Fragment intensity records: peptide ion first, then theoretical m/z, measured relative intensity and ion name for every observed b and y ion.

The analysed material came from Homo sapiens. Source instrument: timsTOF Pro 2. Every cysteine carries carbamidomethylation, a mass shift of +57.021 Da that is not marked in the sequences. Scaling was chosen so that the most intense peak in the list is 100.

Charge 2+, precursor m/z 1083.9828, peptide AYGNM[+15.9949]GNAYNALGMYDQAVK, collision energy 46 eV
292.13   66 = b3
445.28   63 = y4
553.21   71 = b5
723.37   57 = y6
724.27   47 = b7
795.31   37 = b8
911.43   55 = y8
958.37   6 = b9
1024.51   45 = y9
1209.59   100 = y11

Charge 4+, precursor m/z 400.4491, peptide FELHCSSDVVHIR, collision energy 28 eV
277.12   19 = b2
288.20   38 = y2
425.26   100 = y3
524.33   66 = y4
623.40   16 = y5
738.43   22 = y6
825.46   33 = y7
912.49   27 = y8
976.38   14 = b8

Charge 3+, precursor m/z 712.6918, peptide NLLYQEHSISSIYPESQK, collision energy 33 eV
228.13   85 = b2
341.22   64 = b3
362.20   80 = y3
491.25   70 = y4
504.28   100 = b4
519.76   82 = y9 2+
588.30   97 = y5
593.30   91 = b10 2+
688.35   65 = y12 2+
751.36   68 = y6
752.87   71 = y13 2+
761.38   39 = b6
816.90   26 = y14 2+
864.45   66 = y7
898.43   56 = y15 2+
898.44   53 = b7
951.48   35 = y8
954.97   50 = y16 2+
1011.51   69 = y17 2+
1038.51   28 = y9
1098.56   41 = b9
1151.59   6 = y10
1185.59   50 = b10
1272.62   42 = b11

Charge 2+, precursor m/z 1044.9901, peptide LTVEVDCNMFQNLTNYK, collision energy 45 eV
424.22   61 = y3
443.25   61 = b4
525.27   24 = y4
542.32   59 = b5
638.35   55 = y5
657.35   68 = b6
752.39   55 = y6
880.45   30 = y7
931.42   100 = b8
1027.52   30 = y8
1158.56   50 = y9
1337.59   26 = b11
1547.66   68 = y12
1564.71   22 = b13
1646.73   45 = y13

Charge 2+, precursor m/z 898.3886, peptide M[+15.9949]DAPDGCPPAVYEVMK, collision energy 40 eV
263.07   100 = b2
278.15   91 = y2
334.11   99 = b3
377.22   78 = y3
506.26   99 = y4
763.24   60 = b7
1033.54   63 = y9
1127.45   44 = b11
1193.57   73 = y10

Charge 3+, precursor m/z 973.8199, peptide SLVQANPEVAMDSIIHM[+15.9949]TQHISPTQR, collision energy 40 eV
300.19   90 = b3
428.25   100 = b4
499.29   92 = b5
501.28   69 = y4
588.31   45 = y5
613.33   86 = b6
701.39   60 = y6
732.87   59 = y12 2+
832.93   73 = y14 2+
838.45   53 = y7
839.43   33 = b8
890.44   30 = y15 2+
955.96   91 = y16 2+
966.51   27 = y8
977.47   21 = b18 2+
991.48   92 = y17 2+
1009.53   45 = b10
1041.50   70 = b19 2+
1067.56   14 = y9
1154.06   54 = y20 2+
1211.09   94 = y21 2+
1246.60   14 = y22 2+
1310.63   51 = y23 2+

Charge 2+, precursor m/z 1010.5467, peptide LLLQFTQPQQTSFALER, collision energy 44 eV
468.32   72 = b4
635.35   100 = y5
716.43   94 = b6
722.38   66 = y6
823.43   76 = y7
844.49   53 = b7
951.49   33 = y8
1176.60   96 = y10
1304.66   90 = y11
1405.71   74 = y12

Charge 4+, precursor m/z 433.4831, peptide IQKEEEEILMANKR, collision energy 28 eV
242.15   20 = b2
310.17   31 = y5 2+
417.26   24 = y3
443.71   19 = b7 2+
488.29   41 = y4
499.29   20 = b4
619.33   100 = y5
628.33   10 = b5
681.34   25 = y11 2+
732.42   27 = y6
757.37   14 = b6
845.50   8 = y7
886.42   22 = b7
999.50   13 = b8